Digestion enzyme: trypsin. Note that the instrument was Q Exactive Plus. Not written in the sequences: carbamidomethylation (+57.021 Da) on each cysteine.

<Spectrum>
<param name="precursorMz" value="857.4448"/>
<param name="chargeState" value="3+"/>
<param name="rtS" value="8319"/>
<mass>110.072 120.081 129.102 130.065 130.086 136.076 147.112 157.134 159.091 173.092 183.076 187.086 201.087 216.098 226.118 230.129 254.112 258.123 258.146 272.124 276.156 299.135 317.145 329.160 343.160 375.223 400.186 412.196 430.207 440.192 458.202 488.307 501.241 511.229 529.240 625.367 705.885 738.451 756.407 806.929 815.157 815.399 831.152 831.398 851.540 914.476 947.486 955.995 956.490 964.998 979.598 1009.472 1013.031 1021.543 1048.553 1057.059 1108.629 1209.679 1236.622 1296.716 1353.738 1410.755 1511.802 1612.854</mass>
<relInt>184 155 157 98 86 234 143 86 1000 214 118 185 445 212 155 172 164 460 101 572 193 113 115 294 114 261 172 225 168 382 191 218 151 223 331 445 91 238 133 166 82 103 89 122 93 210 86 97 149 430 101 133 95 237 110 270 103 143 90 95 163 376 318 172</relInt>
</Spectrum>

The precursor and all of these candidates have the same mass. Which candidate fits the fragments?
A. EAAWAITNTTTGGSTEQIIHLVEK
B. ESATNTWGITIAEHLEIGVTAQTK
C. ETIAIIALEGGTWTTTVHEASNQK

Final answer: A, EAAWAITNTTTGGSTEQIIHLVEK.

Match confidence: 99%
Assignments:
147.11,y1
276.16,y2
375.22,y3
488.31,y4
625.37,y5
738.45,y6
851.54,y7
979.60,y8
1108.63,y9
1209.68,y10
1296.72,y11
1353.74,y12
1410.76,y13
705.89,y13++
1511.80,y14
756.41,y14++
1612.85,y15
806.93,y15++
914.48,y17++
965.00,y18++
1021.54,y19++
1057.06,y20++
201.09,b2
272.12,b3
458.20,b4
529.24,b5
129.10,y1-H2O
130.09,y1-NH3
258.15,y2-H2O
956.00,y18-H2O++
956.49,y18-NH3++
1013.03,y19-NH3++
1048.55,y20-NH3++
183.08,b2-H2O
254.11,b3-H2O
440.19,b4-H2O
511.23,b5-H2O
173.09,a2
430.21,a4
501.24,a5
216.10,internal TN
230.13,internal AW-CO
258.12,internal AW
299.14,internal TNT-H2O
317.15,internal TNT
329.16,internal AAW
110.07,imm. H
159.09,imm. W